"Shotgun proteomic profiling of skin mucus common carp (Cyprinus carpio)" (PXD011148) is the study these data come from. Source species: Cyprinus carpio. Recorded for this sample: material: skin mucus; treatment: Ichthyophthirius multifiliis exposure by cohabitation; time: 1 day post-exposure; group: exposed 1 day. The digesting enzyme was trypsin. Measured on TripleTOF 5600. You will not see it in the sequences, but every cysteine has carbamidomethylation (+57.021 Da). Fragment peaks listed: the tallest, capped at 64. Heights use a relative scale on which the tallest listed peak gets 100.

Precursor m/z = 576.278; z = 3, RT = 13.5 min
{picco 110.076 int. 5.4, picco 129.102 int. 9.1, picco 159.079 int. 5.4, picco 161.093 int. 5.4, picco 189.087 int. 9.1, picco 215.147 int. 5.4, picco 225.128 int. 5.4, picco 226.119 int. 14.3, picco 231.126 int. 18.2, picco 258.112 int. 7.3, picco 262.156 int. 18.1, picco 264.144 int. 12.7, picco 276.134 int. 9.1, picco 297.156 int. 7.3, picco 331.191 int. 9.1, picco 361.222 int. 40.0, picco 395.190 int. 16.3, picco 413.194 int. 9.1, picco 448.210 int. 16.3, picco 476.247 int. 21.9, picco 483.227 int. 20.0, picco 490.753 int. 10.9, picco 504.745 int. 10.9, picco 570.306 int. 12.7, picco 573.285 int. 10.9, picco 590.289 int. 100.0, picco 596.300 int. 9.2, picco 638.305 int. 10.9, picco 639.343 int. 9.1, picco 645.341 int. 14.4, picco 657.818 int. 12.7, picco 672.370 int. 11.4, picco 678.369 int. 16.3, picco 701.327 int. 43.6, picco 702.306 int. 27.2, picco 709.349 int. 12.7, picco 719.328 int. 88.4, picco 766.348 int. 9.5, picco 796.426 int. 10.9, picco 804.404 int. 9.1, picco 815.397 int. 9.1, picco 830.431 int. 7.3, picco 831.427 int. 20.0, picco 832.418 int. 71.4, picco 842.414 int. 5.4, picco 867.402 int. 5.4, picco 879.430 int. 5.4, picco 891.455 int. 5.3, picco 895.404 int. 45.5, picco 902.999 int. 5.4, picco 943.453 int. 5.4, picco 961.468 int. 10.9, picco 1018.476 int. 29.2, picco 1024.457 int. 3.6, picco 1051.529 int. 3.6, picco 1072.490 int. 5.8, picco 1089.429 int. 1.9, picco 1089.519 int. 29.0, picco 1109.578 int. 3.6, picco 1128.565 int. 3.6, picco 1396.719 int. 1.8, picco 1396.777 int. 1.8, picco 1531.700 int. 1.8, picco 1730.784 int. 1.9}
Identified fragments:
- 262.156: y2 +SR
- 361.222: y3 +V
- 476.247: y4 +D
- 590.289: y5 +N
- 719.328: y6 +E
- 832.418: y7 +I
- 961.468: y8 +E
- 1018.476: y9 +G
- 1089.519: y10 +A
- 657.818: y12++ +PQ
- 276.134: b2 +M[+15.9949]K
- 413.194: b3 +H
- 638.305: b5 +PQ
- 709.349: b6 +A
- 895.404: b8 +GE
- 448.210: b8++
- 504.745: b9++ +I
- 701.327: y6-H2O
- 702.306: y6-NH3
- 815.397: y7-NH3
- 943.453: y8-H2O
- 1072.490: y10-NH3
- 395.190: b3-H2O
- 226.119: int PQ
- 297.156: int PQA
- 596.300: int PQAGEI
Sequence: M[+15.9949]KHPQAGEIENDVSR
Conf.: 99%
Modifications: oxidation on M1; Chemical formula: C70H115N23O26S; Share of listed intensity explained: 69%; Cleavages seen: 11 of 14; Stretches of unproven order: M1-K2, P4-Q5, S14-R15